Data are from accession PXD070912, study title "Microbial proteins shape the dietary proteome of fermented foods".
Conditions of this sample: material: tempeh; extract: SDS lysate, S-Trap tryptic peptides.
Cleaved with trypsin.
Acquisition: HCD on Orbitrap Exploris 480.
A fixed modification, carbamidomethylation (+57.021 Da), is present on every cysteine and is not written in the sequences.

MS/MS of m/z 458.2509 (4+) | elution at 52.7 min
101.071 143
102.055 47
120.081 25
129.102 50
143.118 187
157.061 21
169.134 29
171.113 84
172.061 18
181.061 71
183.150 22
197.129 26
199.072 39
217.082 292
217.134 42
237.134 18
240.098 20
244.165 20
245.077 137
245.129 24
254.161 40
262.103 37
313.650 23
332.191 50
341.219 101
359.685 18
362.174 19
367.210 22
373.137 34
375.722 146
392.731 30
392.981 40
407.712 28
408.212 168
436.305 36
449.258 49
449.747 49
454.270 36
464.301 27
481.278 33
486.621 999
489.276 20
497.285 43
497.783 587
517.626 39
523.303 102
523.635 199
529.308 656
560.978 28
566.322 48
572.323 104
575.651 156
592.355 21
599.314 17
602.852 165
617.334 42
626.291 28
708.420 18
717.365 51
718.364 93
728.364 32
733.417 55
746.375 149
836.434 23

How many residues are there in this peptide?
15 amino acid residues.

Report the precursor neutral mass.
1828.974 Da, obtained as 4 × (m/z − 1.00728).

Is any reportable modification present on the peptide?
No reportable modification.

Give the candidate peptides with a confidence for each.
DEQPRPIPFPRPQPR (99%)

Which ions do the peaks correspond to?
y4	497.285
y6 2+	375.722
y7 2+	449.258
y8 2+	497.783
y8 3+	332.191
y10 2+	602.852
y11 3+	454.270
y12 3+	486.621
y13 3+	529.308
y14 3+	572.323
b2	245.077
b3	373.137
b5	626.291
b5 2+	313.650
b6 2+	362.174
b7	836.434
y2-H2O	254.161
y6-NH3	733.417
y6-NH3 2+	367.210
a2	217.082
int(PF-CO)	217.134
int(PF)	245.129
int(PRPI)	464.301
int(PRPIPF)	708.420
immonium Q	101.071
immonium E	102.055
immonium F	120.081

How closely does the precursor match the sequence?
Calculation gives m/z 458.2497, hence an error of +2.6 ppm.

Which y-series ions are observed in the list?
y4, y6, y7, y8, y10, y11, y12, y13 and y14.

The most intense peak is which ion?
m/z 486.621, ion y12 3+, the last 12 residues (PRPIPFPRPQPR), charge 3+.